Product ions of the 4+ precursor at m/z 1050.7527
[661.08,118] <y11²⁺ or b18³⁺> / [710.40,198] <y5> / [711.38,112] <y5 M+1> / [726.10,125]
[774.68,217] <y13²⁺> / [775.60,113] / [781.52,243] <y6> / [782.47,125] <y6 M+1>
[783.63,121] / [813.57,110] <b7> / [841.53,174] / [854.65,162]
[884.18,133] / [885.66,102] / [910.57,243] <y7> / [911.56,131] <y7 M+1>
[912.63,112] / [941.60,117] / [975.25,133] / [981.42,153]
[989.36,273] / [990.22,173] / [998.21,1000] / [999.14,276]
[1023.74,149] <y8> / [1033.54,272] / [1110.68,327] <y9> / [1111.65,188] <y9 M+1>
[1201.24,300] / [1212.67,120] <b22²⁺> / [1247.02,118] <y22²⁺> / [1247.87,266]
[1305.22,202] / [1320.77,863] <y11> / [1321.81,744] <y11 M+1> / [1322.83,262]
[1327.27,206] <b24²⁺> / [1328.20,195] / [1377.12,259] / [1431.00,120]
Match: NPFNKPN(+0.98)IETGENHN(+0.98)GQSISNENDVKPISIEAPQFYR
Match probability: 0.10
Could also be: NPFNKPNIETGENHN(+0.98)GQSISNEN(+0.98)DVKPISIEAPQFYR, probability 0.10; NPFNKPNIETGENHN(+0.98)GQSISN(+0.98)ENDVKPISIEAPQFYR, probability 0.10; NPFN(+0.98)KPNIETGENHN(+0.98)GQSISNENDVKPISIEAPQFYR, probability 0.05
Positional isomers that this scan does not fully resolve.
Measured neutral mass: 4198.982 Da

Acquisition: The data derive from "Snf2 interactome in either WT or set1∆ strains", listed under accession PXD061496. The origin of the sample is Saccharomyces cerevisiae. Protease for the digest: trypsin. Mass spectrometer: Orbitrap Fusion. Fragment tolerance: 0.5 m/z.